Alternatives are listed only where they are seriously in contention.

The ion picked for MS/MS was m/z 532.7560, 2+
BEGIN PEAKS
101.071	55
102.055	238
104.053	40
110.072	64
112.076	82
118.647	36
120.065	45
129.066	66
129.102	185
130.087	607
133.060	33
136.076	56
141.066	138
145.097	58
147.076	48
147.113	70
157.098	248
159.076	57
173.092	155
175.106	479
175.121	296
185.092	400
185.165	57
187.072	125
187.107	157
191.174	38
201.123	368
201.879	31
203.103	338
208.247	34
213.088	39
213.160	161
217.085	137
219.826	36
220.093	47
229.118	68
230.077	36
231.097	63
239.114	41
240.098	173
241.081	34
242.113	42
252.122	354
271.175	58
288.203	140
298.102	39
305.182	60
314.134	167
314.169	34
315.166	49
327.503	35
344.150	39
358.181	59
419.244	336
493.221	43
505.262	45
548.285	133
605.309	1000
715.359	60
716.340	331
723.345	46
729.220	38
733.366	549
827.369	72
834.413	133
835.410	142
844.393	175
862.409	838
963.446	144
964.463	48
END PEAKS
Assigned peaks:
imm Q	101.071
imm E	102.055
imm M	104.053
int GE-CO	159.076
a2	175.106
y1	175.121
b2-H2O	185.092
int GE	187.072
b2	203.103
int TE-H2O	213.088
int TE	231.097
y2-NH3	271.175
y2	288.203
b3-H2O	314.134
y6-H2O 2+	358.181
y3	419.244
y4	548.285
y5	605.309
y6-H2O	715.359
y6-NH3	716.340
y6	733.366
y7-H2O	844.393
y7	862.409
y8	963.446
Ranked matches:
1) TTEQGEMIR (secure, 99%)
PTMs: none | Calculated mass: 1063.4968 Da | Mass error: +0.6 ppm | Matched intensity: 57% | Bond coverage: 8 of 8 | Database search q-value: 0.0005 | Precursor neutral mass: 1063.497 Da | Order not shown by the fragments: none

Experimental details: The protein sample was treated with trypsin for digestion. Instrument = Q Exactive.